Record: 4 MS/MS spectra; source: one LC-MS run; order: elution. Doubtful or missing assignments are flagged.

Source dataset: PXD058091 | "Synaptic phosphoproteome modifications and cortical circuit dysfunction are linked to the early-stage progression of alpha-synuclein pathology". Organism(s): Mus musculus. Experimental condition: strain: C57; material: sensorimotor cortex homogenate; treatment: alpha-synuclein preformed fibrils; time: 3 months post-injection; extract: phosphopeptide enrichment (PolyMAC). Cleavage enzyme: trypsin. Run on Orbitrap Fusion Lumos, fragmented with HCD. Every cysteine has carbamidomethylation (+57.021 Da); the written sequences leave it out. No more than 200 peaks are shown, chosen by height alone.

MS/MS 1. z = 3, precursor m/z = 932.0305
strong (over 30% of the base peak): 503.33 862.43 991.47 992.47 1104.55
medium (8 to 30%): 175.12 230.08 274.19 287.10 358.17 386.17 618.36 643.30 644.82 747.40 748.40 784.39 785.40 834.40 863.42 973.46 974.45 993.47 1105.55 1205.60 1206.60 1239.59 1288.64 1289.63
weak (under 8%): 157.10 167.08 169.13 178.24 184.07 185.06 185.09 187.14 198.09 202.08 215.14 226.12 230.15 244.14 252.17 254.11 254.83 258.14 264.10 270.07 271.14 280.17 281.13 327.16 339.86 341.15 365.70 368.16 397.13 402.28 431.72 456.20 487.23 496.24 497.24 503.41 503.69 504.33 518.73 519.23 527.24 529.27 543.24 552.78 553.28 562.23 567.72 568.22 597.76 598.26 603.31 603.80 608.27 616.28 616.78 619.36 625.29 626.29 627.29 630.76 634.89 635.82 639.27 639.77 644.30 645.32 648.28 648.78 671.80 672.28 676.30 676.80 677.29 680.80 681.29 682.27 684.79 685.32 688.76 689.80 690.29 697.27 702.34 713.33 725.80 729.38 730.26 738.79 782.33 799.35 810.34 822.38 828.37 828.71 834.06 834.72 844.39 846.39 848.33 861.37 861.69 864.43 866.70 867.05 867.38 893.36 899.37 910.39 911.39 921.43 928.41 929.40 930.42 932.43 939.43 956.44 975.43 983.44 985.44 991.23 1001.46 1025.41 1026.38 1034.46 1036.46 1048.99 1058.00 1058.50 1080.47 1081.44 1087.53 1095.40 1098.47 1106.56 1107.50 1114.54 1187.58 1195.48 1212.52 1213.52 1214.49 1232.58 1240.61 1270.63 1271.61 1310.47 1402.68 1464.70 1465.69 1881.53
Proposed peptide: NDGVKESS[Phospho]ES[Phospho]TNT[Phospho]TIEDEDTKVR (doubtful); NDGVKES[Phospho]SES[Phospho]TNT[Phospho]TIEDEDTKVR (doubtful); NDGVKESS[Phospho]EST[Phospho]NT[Phospho]TIEDEDTKVR (doubtful); NDGVKES[Phospho]SEST[Phospho]NT[Phospho]TIEDEDTKVR (doubtful)
Positional isomers that this scan does not fully resolve.
Assignments (top candidate): 157.10 [int. GV], 175.12 [y1], 187.14 [int. TI-CO], 202.08 [a2], 215.14 [int. TI], 230.08 [b2], 230.15 [int. TK], 252.17 [y4++], 258.14 [int. KE], 270.07 [b3-NH3], 274.19 [y2], 287.10 [b3], 358.17 [a4], 365.70 [y6-NH3++], 368.16 [b4-H2O], 386.17 [b4], 402.28 [y3], 431.72 [y7++], 487.23 [y8-H2O++], 496.24 [y8++], 503.33 [y4], 504.33 [y4 isotope], 552.78 [y9++], 553.28 [y9++ isotope], 603.31 [y10++], 618.36 [y5], 619.36 [y5 isotope], 625.29 [b6-H2O], 626.29 [b6-NH3], 643.30 [b6], 644.30 [b6 isotope], 644.82 [y11-H3PO4++], 645.32 [y11-H3PO4++ isotope], 729.38 [y6-H2O], 747.40 [y6], 748.40 [y6 isotope], 799.35 [b8-H3PO4], 862.43 [y7], 863.42 [y7 isotope], 864.43 [y7 2nd isotope], 899.37 [precursor-H3PO4+++], 928.41 [b9-H3PO4], 973.46 [y8-H2O], 974.45 [y8-H2O isotope], 991.47 [y8], 992.47 [y8 isotope], 993.47 [y8 2nd isotope], 1026.38 [b9], 1087.53 [y9-NH3], 1095.40 [b10-H3PO4], 1104.55 [y9], 1105.55 [y9 isotope], 1106.56 [y9 2nd isotope], 1187.58 [y10-H2O], 1205.60 [y10], 1206.60 [y10 isotope], 1288.64 [y11-H3PO4], 1289.63 [y11-H3PO4 isotope], 1310.47 [b22++], 1402.68 [y12-H3PO4]

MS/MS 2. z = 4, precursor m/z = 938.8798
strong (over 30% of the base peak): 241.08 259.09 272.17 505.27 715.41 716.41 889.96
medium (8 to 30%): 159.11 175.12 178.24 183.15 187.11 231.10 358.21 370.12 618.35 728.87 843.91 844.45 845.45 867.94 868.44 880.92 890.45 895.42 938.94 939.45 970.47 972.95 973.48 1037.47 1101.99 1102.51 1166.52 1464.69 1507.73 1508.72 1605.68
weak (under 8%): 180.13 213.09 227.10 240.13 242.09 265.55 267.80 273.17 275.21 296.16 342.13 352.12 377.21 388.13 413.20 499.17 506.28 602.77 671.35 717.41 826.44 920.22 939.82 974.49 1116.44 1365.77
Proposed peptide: SVS[Phospho]ETSEDKKDEESDEEEEEEEEEEPLGATTR selected as M+1 (doubtful); SVSETS[Phospho]EDKKDEESDEEEEEEEEEEPLGATTR selected as M+1 (doubtful); SVSET[Phospho]SEDKKDEESDEEEEEEEEEEPLGATTR selected as M+1 (doubtful); SVSETSEDKKDEES[Phospho]DEEEEEEEEEEPLGATTR selected as M+1 (doubtful)
Positional isomers that this scan does not fully resolve.
Assignments (top candidate): 159.11 [a2], 175.12 [y1], 187.11 [b2], 358.21 [y7++], 370.12 [int. EEE-H2O], 377.21 [y3], 388.13 [int. EEE], 505.27 [y5], 618.35 [y6], 715.41 [y7], 716.41 [y7 isotope], 717.41 [y7 2nd isotope], 826.44 [y8-H2O], 844.45 [y8], 845.45 [y8 isotope], 973.48 [y9], 974.49 [y9 isotope]

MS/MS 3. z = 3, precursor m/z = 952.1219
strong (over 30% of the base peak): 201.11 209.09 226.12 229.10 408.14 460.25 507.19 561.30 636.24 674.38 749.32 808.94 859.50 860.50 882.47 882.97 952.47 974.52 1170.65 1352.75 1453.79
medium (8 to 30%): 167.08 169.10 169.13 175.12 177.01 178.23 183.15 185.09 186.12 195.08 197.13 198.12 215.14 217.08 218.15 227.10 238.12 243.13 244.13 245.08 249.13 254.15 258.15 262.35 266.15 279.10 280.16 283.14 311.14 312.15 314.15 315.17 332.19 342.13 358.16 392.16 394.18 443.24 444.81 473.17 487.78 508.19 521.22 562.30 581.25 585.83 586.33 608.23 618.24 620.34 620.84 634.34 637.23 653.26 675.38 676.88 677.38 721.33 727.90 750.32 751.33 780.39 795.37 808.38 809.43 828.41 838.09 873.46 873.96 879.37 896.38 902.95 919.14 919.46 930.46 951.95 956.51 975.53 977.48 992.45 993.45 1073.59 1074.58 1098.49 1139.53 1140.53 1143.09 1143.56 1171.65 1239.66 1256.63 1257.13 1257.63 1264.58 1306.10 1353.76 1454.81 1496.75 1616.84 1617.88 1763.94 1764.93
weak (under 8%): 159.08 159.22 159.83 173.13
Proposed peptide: DKPMYDEIFYTLS[Phospho]PVDGKITGANAK selected as M+1 (confident)
Chemical formula: C125H194N29O43PS; Intensity explained: 66%; Bond coverage: 13 of 24
Assignments: 159.08 [int. TG], 169.13 [int. PV-CO], 186.12 [int. GK], 197.13 [int. PV], 201.11 [int. PM-CO], 215.14 [int. TL], 217.08 [int. DE-CO], 218.15 [y2], 226.12 [b2-H2O], 227.10 [b2-NH3], 229.10 [int. PM], 243.13 [int. EI], 244.13 [b2], 245.08 [int. DE], 279.10 [int. YD], 283.14 [int. FY-CO], 311.14 [int. FY], 314.15 [int. GANA], 315.17 [y3-NH3], 332.19 [y3], 358.16 [int. DEI], 408.14 [int. YDE], 460.25 [y5], 487.78 [y10++], 507.19 [int. PMYD], 521.22 [int. YDEI], 561.30 [y6], 562.30 [y6 isotope], 585.83 [y12++], 586.33 [y12++ isotope], 620.34 [y13-H3PO4++], 620.84 [y13-H3PO4++ isotope], 636.24 [int. PMYDE], 637.23 [int. PMYDE isotope], 674.38 [y7], 675.38 [y7 isotope], 676.88 [y14-H3PO4++], 677.38 [y14-H3PO4++ isotope], 749.32 [int. PMYDEI], 750.32 [int. PMYDEI isotope], 808.94 [y16-H3PO4++], 859.50 [y9], 860.50 [y9 isotope], 879.37 [b7], 882.47 [y17-H3PO4++], 882.97 [y17-H3PO4++ isotope], 919.14 [precursor-H3PO4+++], 956.51 [y10-H2O], 974.52 [y10], 975.53 [y10 isotope], 992.45 [b8], 993.45 [b8 isotope], 1073.59 [y11], 1139.53 [b9], 1140.53 [b9 isotope], 1170.65 [y12], 1171.65 [y12 isotope], 1239.66 [y13-H3PO4], 1256.63 [y23-H3PO4++], 1257.13 [y23-H3PO4++ isotope], 1257.63 [y23-H3PO4++ 2nd isotope], 1352.75 [y14-H3PO4], 1353.76 [y14-H3PO4 isotope], 1453.79 [y15-H3PO4], 1454.81 [y15-H3PO4 isotope], 1616.84 [y16-H3PO4], 1763.94 [y17-H3PO4], 1764.93 [y17-H3PO4 isotope]

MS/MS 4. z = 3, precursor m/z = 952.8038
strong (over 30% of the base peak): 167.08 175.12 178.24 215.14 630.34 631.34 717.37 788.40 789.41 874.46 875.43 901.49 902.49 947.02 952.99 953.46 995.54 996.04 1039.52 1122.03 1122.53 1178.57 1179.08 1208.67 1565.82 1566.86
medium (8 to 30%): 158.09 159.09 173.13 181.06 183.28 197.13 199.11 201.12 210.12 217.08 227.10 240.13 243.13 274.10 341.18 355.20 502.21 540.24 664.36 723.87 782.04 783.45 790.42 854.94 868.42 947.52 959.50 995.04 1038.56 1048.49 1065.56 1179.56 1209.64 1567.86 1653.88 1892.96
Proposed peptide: ESGLGGGAAS[Phospho]PPAASPFLGLHIASPPNFR selected as M+1 (leaning); ESGLGGGAASPPAAS[Phospho]PFLGLHIASPPNFR selected as M+1 (doubtful)
Positional isomers that this scan does not fully resolve.
Assignments (top candidate): 158.09 [y1-NH3], 175.12 [y1], 217.08 [b2], 240.13 [int. PAA], 274.10 [b3], 540.24 [b7-H2O], 630.34 [y5], 631.34 [y5 isotope], 717.37 [y6], 788.40 [y7], 789.41 [y7 isotope], 790.42 [y7 2nd isotope], 901.49 [y8], 902.49 [y8 isotope], 995.04 [y19++], 1038.56 [y9], 1208.67 [y11]